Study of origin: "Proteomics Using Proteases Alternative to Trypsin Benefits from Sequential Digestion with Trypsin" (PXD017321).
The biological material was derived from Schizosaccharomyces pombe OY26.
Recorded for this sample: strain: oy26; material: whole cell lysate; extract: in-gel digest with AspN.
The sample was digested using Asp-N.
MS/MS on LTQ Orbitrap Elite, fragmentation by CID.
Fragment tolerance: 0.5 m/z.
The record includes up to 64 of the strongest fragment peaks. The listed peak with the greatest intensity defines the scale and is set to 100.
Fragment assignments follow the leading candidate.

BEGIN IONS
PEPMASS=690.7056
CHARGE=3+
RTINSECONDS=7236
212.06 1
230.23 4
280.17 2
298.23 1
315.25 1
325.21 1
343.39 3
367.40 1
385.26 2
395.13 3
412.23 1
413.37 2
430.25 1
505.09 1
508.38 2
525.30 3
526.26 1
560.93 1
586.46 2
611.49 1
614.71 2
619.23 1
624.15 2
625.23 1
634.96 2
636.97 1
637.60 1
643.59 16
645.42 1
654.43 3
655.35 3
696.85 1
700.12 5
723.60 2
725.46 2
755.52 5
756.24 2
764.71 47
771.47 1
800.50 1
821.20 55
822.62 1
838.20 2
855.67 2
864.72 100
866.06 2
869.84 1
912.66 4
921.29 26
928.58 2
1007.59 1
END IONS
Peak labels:
643.59	y10^2
700.12	y11^2
764.71	y12^2
821.20	y13^2
864.72	y14^2
921.29	y15^2
614.71	y15^3
230.23	b2
343.39	b3
755.52	y12-H2O^2
855.67	y14-H2O^2
525.30	b5-H2O
654.43	b6-H2O
655.35	b6-NH3
526.26	b5-H2O isotope
Interpretation: DNLSLEIPFIQHRLDLF
Probability: 99%
Modified residues: none
Chemical formula: C96H148N24O27
Precursor mass error: +0.2 ppm
Backbone bonds with an ion: 6 of 16
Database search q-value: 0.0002
Species: Schizosaccharomyces pombe
Observed mass: 2069.095 Da